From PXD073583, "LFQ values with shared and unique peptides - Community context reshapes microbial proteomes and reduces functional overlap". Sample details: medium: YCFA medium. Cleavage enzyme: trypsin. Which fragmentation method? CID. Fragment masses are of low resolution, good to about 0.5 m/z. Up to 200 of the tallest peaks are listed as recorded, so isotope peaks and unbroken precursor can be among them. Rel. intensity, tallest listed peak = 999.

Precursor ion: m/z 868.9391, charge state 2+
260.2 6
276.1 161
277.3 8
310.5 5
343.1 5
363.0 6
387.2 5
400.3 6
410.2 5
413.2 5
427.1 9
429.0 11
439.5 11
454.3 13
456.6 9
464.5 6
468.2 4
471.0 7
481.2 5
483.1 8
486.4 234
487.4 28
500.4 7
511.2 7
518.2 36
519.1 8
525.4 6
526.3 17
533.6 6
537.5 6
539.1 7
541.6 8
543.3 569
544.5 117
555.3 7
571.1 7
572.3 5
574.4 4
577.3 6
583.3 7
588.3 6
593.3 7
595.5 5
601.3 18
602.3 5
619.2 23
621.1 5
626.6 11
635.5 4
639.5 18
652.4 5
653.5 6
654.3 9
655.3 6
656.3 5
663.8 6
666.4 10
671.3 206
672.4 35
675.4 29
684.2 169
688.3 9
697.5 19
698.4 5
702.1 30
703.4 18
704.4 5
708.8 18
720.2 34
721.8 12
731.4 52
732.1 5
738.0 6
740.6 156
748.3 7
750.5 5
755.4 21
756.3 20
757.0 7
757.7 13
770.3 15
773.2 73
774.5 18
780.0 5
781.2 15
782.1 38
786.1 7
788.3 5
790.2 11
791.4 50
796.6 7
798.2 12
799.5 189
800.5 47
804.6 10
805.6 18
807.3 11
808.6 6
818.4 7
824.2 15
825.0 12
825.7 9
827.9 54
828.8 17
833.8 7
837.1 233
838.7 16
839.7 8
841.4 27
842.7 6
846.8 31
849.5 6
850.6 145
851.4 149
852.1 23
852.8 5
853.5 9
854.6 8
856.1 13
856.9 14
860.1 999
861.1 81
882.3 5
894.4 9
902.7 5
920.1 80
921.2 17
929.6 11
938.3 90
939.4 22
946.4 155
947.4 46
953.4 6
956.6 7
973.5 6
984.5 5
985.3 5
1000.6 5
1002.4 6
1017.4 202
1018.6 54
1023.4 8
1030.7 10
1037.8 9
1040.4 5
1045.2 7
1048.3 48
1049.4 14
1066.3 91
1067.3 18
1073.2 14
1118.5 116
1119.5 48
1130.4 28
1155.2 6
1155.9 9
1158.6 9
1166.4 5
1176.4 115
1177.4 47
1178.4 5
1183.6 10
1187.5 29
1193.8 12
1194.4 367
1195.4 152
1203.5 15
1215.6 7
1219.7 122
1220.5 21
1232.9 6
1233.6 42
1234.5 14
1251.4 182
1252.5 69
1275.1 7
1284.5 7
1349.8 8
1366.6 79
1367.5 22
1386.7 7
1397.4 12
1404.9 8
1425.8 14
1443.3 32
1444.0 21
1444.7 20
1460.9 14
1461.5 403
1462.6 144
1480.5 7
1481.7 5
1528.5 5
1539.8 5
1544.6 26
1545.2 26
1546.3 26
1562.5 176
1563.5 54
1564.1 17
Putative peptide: ASVLM(+15.99)TTAM(+15.99)QQGPITR
Est. probability: 0.99
PTMs: oxidation on M5 and oxidation on M9
Bond coverage: 12 of 15
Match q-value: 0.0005
Source protein: DUF3160 domain-containing protein (SAMN02745229_03167, A0A1M6BJ46)
Protein positions: 307-322
Taxon: Butyrivibrio fibrisolvens
Residues whose order the peaks leave open: A1-V3, P13-I14
Annotated peaks: 860.1 -> precursor-H2O^2+, 543.3 -> y5, 1461.5 -> b14, 1194.4 -> b11, 486.4 -> y4, 671.3 -> y6, 1017.4 -> y9, 799.5 -> y7, 1251.4 -> b12, 1562.5 -> b15, 684.2 -> y12^2+, 276.1 -> y2, 740.6 -> y13^2+, 946.4 -> y8, 1195.4 -> b11 M+1, 1462.6 -> b14 M+1, 1219.7 -> y11, 544.5 -> y5 M+1, 1118.5 -> y10, 1176.4 -> b11-H2O, 1066.3 -> b10, 938.3 -> b9, 920.1 -> b9-H2O, 1366.6 -> y12, 773.2 -> b8-H2O, 1252.5 -> b12 M+1, 1563.5 -> b15 M+1, 791.4 -> b8, 1119.5 -> y10 M+1, 1048.3 -> b10-H2O, 800.5 -> y7 M+1, 947.4 -> y8 M+1, 1233.6 -> b12-H2O, 518.2 -> b5, 672.4 -> y6 M+1, 720.2 -> b7, 702.1 -> b7-H2O, 487.4 -> y4 M+1, 1544.6 -> b15-H2O, 619.2 -> b6, 939.4 -> b9 M+1, 1367.5 -> y12 M+1, 1220.5 -> y11 M+1, 1067.3 -> b10 M+1, 921.2 -> b9-H2O M+1, 1049.4 -> b10-H2O M+1, 1234.5 -> b12-H2O M+1, 519.1 -> b5 M+1